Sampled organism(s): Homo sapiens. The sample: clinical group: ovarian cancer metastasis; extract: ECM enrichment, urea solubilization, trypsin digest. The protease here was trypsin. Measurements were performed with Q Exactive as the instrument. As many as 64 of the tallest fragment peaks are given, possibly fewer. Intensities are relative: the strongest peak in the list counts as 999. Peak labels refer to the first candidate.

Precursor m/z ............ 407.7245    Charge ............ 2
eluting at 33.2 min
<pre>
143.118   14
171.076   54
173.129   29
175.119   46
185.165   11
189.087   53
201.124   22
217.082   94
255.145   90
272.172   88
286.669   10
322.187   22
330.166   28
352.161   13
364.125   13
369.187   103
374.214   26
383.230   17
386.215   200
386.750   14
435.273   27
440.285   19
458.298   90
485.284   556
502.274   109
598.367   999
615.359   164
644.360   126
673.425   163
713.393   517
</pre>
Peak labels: y5 (598.367); y4 (485.284); y6 (713.393); y3 (386.215); y3-17 (369.187); b2 (217.082); y2-17 (255.145); y2 (272.172); a2 (189.087); y1 (175.119); b3 (330.166)
Suggested sequence: TDLVNPR
Confidence: near certain
Other contenders: none found
PTMs: none; Molecular formula: C34H59N11O12; Neutral mass: 813.434 Da; Peptide ends: one end was not made by the enzyme; Residues the ladder does not order: none